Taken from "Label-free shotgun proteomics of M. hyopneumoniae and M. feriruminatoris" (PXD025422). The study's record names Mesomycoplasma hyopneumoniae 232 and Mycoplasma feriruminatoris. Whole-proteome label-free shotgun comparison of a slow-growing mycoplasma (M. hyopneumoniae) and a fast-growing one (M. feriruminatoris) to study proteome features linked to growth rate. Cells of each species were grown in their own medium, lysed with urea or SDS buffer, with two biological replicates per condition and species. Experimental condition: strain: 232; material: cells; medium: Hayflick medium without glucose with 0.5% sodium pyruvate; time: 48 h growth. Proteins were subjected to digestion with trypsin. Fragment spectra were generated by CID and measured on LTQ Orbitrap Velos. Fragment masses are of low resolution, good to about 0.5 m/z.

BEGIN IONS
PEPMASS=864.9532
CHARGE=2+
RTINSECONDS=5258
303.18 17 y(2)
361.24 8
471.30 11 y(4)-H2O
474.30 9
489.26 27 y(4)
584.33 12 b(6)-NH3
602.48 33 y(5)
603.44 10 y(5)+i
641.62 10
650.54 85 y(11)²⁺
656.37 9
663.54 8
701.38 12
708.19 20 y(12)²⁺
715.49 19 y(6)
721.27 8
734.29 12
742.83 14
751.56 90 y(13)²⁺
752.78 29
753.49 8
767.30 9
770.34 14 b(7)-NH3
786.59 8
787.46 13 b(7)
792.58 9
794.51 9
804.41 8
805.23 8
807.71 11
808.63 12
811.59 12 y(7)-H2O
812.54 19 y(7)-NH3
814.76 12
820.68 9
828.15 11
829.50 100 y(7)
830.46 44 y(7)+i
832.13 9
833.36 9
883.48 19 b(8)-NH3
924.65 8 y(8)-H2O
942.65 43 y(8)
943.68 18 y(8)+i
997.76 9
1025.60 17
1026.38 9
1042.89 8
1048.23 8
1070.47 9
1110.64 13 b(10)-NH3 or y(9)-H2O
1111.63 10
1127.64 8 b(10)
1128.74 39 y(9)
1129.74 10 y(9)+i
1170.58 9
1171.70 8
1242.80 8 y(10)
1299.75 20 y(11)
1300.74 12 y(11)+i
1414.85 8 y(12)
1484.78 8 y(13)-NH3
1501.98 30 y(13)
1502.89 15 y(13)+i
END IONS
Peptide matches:
- NISDGNWINLLADRK, probability 0.99
Mods: none
Monoisotopic mass: 1727.8955 Da
Mass error: -2.1 ppm
Share of listed intensity explained: 70%
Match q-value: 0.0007
From protein: Protein p102 (P102, Q601M0)
Location: 753-767
Organism: Mesomycoplasma hyopneumoniae
Observed mass: 1727.892 Da